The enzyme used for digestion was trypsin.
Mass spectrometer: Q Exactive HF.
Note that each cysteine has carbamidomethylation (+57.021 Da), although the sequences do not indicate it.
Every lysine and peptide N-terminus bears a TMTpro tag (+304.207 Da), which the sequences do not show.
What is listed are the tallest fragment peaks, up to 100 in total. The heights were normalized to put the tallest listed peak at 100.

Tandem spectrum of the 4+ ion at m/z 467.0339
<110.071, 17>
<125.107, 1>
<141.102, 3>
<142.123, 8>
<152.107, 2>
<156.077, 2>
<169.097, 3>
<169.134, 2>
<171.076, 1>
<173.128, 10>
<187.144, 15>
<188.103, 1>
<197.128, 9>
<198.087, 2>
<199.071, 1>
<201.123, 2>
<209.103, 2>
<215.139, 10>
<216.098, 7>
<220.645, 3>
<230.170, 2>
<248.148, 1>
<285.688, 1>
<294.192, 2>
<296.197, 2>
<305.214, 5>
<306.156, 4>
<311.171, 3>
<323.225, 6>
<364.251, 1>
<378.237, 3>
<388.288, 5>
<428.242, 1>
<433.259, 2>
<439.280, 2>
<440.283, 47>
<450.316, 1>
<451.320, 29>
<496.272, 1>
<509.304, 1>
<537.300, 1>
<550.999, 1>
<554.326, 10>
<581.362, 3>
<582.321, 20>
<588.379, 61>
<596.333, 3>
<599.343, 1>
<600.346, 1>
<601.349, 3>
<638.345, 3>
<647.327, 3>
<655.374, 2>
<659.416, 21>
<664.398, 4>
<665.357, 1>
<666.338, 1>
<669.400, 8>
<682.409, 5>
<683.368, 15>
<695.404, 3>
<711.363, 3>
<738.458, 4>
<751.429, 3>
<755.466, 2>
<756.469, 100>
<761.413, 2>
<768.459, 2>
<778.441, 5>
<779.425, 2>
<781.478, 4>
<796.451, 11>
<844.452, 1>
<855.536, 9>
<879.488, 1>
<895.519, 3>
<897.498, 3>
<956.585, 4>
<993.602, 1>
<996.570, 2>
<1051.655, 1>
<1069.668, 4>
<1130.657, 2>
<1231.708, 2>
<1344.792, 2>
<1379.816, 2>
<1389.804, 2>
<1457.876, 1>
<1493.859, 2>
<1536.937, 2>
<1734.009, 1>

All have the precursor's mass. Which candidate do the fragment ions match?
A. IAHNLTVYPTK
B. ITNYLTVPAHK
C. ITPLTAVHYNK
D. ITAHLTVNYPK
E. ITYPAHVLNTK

Candidate B, ITNYLTVPAHK.

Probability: 0.95
What each peak is: 756.469 [y4], 588.379 [y2], 451.320 [y1], 659.416 [y3], 110.071 [Imm-H], 187.144 [LT-CO internal], 796.451 [b4], 215.139 [LT internal], 173.128 [TV-CO internal], 197.128 [VP internal], 855.536 [y5], 216.098 [TN internal], 305.214 [whole tag], 778.441 [b4-H2O], 956.585 [y6], 1069.668 [y7], 738.458 [y4-H2O], 306.156 [PAH internal], 141.102 [PA-CO internal], 169.097 [PA internal], 201.123 [TV internal], 779.425 [b4-NH3], 169.134 [VP-CO internal], 209.103 [AH internal], 768.459 [a4], 198.087 [TN-H2O internal], 1051.655 [y7-H2O], 188.103 [TN-CO internal]